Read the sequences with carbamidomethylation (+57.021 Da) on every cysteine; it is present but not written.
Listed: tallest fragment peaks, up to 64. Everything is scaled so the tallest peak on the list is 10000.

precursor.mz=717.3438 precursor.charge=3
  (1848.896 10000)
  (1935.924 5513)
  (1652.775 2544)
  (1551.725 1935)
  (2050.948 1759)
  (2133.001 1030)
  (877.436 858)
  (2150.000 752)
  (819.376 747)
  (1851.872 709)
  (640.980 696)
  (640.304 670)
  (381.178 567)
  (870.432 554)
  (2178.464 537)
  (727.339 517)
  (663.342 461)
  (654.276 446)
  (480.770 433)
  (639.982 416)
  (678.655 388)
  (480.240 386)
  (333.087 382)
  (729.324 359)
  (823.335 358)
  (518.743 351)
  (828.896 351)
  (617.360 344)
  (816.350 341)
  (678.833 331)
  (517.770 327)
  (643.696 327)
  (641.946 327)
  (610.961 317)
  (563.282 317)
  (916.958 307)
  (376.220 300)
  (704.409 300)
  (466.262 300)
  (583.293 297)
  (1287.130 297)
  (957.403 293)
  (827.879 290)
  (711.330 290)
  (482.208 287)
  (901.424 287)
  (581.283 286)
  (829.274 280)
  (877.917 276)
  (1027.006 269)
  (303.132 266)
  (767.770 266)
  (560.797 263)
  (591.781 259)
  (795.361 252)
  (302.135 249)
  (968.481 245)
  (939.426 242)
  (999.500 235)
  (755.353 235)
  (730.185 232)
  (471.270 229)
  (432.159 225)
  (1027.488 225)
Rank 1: VDSPVTVCGDIHGQFYDLK (0.90)
Theoretical neutral mass: 2149.0150 Da; Protein match: Serine/threonine-protein phosphatase 4 catalytic subunit (Ppp4c, P97470); Residues: 45-63; Protein's organism: Mus musculus; Neutral mass: 2149.010 Da; Residues whose order the peaks leave open: P4-V5, V7-D10, I11-H12, G13-K19
Fragment annotation: 302.135 = b3, 333.087 = internal-CGD, 381.178 = b4-H2O, 480.240 = b5-H2O, 560.797 = y9++, 870.432 = y7, 968.481 = y17++, 1551.725 = y13, 1652.775 = y14, 1848.896 = y16, 1935.924 = y17, 2050.948 = y18

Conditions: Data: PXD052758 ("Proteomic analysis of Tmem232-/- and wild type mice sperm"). Sampled organism(s): Mus musculus. Recorded for this sample: material: sperm from caudal epididymis; time: 8 weeks old; multiplexed genotypes: Tmem232 knockout and wild type. Digestion protease: trypsin. Instrument for these spectra: timsTOF Pro. Where isotope peaks gave a fragment's charge, it was converted to its singly charged m/z.